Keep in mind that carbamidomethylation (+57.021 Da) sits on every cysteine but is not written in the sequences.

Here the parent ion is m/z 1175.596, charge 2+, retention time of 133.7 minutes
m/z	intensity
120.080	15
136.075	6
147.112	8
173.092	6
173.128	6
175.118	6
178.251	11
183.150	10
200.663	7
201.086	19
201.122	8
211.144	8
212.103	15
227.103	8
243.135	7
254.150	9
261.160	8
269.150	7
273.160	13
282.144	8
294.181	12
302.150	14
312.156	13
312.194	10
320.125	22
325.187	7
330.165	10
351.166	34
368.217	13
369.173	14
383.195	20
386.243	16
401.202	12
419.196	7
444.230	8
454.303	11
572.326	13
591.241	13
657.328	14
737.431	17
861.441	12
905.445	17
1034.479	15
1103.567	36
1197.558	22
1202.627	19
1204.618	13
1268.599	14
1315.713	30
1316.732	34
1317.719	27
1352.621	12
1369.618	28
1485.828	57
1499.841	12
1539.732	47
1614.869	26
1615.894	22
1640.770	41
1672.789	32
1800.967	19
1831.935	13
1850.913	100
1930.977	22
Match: EAVSLPLTGITAYETFFDTFK, probability 99%
Formula: C111H164N22O34
Bond coverage: 12 of 20
Protein's organism: Staphylococcus aureus
Cleavage: one end was not made by the enzyme
Peak labels: 1850.91 -> y16+; 1539.73 -> y13+; 1640.77 -> y14+; 1316.73 -> b13+; 1369.62 -> y11+; 1197.56 -> y9+; 201.09 -> b2+; 905.45 -> y7+; 120.08 -> imm(F); 1034.48 -> y8+; 369.17 -> b4-H2O+; 1268.60 -> y10+; 657.33 -> y5+; 294.18 -> y2+; 1352.62 -> y11-NH3+; 312.19 -> int(PLT); 147.11 -> y1+; 282.14 -> b3-H2O+; 173.09 -> a2+; 136.08 -> imm(Y)

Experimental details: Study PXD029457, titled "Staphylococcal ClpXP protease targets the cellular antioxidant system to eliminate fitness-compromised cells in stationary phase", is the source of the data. The sample analysed here came from Staphylococcus aureus. Peptides were generated by digestion with trypsin. Data were collected on Orbitrap Fusion Lumos.